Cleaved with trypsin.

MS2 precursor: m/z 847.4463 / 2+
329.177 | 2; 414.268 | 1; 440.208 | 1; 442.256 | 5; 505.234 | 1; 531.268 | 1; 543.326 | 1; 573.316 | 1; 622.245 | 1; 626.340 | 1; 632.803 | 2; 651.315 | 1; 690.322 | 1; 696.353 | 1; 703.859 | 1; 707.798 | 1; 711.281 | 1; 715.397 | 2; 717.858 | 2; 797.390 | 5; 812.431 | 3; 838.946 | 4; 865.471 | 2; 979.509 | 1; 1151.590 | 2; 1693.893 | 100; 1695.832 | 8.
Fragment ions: 865.471 = y7; 979.509 = y8 +N; 1151.590 = y10 +TA; 329.177 = b3 +AKE; 715.397 = b7; 717.858 = b13(2+); 838.946 = precursor-17(2+); 1693.893 = precursor
Leading candidate: AKEITTANFETEVLK
ID confidence: 0.90
Modifications: none
Theoretical neutral mass: 1692.8934 Da
Mass error: -9.1 ppm
Intensity explained: 74%
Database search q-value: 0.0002
Neutral mass: 1692.878 Da
Residues whose order the peaks leave open: A1-E3, I4-T5, T6-A7, F9-V13, L14-K15